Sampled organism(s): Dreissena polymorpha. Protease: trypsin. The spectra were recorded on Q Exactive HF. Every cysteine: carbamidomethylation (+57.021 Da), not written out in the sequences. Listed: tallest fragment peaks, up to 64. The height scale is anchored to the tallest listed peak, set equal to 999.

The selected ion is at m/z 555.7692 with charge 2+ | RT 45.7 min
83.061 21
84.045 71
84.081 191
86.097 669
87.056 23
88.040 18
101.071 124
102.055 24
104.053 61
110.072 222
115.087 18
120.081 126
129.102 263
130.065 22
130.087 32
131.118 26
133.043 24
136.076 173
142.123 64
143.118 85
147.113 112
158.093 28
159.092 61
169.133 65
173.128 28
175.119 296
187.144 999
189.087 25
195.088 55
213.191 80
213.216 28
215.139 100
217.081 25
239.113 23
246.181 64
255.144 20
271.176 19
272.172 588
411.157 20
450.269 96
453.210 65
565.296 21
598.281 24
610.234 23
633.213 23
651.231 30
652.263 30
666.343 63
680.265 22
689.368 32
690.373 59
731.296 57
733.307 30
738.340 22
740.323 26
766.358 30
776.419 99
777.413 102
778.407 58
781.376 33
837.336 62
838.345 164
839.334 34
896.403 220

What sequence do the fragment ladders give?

At charge 2+, a precursor m/z of 555.7692 gives a neutral mass of 1109.524 Da.

The y ions, taken from the C-terminus, build up from water plus a proton (19.018):
y1 147.113: +128.095 = K
y2 246.181: +99.068 = V
y4 450.269: +204.088 = a mass that would fit F + G
y5 565.296: +115.027 = D
y6 666.343: +101.047 = T
y7 781.376: +115.033 = D
y8 896.403: +115.027 = D
Beyond the last y ion, up to the whole peptide (MH+): 214.13 = a mass that would fit L/I + T

That gives (214.13 Da)DDTD(204.088 Da)VK; these steps do not settle the rest.

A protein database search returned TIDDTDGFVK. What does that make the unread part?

214.13 = TI (calculated 214.132)
204.088 = GF (calculated 204.090)
Total: 1109.524 Da calculated, 1109.524 Da from the precursor.

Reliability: 99%
Fragment ions: 84.081 immonium K-17, 86.097 immonium L/I, 88.040 immonium D, 120.081 immonium F, 129.102 y1-18, 130.087 y1-17, 147.113 y1, 187.144 a2, 189.087 int. DT-28, 215.139 b2, 217.081 int. DT, 246.181 y2, 450.269 y4, 565.296 y5, 666.343 y6, 781.376 y7, 896.403 y8